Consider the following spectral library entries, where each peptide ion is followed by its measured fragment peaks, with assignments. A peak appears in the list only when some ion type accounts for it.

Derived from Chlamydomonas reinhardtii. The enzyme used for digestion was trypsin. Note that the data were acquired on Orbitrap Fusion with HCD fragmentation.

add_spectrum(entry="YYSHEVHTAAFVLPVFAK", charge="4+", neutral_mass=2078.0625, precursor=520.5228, peaks={120.081: (111, "immonium F"), 169.133: (91, "internal PV-CO"), 197.128: (108, "internal PV"), 218.150: (67, "y2"), 281.173: (321, "y5++"), 299.138: (94, "a2"), 344.196: (113, "internal PVF"), 365.218: (273, "y3"), 415.234: (81, "internal PVFA"), 464.286: (91, "y4"), 509.225: (121, "b8++"), 535.738: (130, "b9-H2O++"), 544.743: (266, "b9++"), 561.339: (825, "y5"), 571.257: (70, "b10-H2O++"), 580.262: (999, "b10++"), 644.791: (61, "b11-H2O++"), 653.796: (535, "b11++"), 674.423: (61, "y6"), 703.326: (170, "b12++"), 703.831: (183, "b12++ 13C"), 1159.514: (81, "b10")})
Certainty: high, 99%

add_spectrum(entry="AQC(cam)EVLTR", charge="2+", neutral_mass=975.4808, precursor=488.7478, peaks={175.119: (216, "y1"), 183.076: (239, "b2-NH3"), 200.103: (283, "b2"), 276.166: (68, "y2"), 389.250: (173, "y3"), 444.223: (76, "y7-H2O++"), 617.361: (133, "y5"), 777.392: (999, "y6"), 888.423: (108, "y7-NH3")})
Certainty: high, 99%